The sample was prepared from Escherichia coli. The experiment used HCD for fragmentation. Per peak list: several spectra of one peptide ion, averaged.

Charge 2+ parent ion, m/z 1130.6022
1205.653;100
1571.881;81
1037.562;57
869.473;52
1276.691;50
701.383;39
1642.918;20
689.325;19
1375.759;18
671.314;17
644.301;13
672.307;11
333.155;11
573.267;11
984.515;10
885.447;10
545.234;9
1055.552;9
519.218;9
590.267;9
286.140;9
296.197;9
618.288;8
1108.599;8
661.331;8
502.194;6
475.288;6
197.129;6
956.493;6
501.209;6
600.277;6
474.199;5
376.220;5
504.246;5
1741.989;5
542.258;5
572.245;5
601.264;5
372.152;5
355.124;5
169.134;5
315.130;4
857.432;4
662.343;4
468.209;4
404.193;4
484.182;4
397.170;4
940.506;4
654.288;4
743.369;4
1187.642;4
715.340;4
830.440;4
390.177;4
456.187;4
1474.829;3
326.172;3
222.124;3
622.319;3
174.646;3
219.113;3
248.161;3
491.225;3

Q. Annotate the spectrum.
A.
248.16	y2 +TK
376.22	y3 +Q
475.29	y4 +V
701.38	y6 +PE
869.47	y8 +PA
940.51	y9 +A
1037.56	y10 +P
1108.60	y11 +A
1205.65	y12 +P
1276.69	y13 +A
1375.76	y14 +V
1474.83	y15 +V
1571.88	y16 +P
1642.92	y17 +A
1741.99	y18 +V
333.16	b3 +FGQ
390.18	b4 +G
519.22	b5 +E
618.29	b6 +V
689.33	b7 +A
885.45	b9 +PV
984.52	b10 +V
1055.55	b11 +A
1187.64	y12-18
501.21	b5-18
502.19	b5-17
600.28	b6-18
601.26	b6-17
671.31	b7-18
491.23	a5
661.33	a7
169.13	internal PV-28
197.13	internal PV
286.14	internal GEV
296.20	internal PVV
315.13	internal QGE
326.17	internal PEV
372.15	internal GQGE
622.32	internal PAPEVQ
662.34	a7 13C
672.31	b7-18 13C

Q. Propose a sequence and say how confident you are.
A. FGQGEVAPVVAPAPAPAPEVQTK [very high, 99%]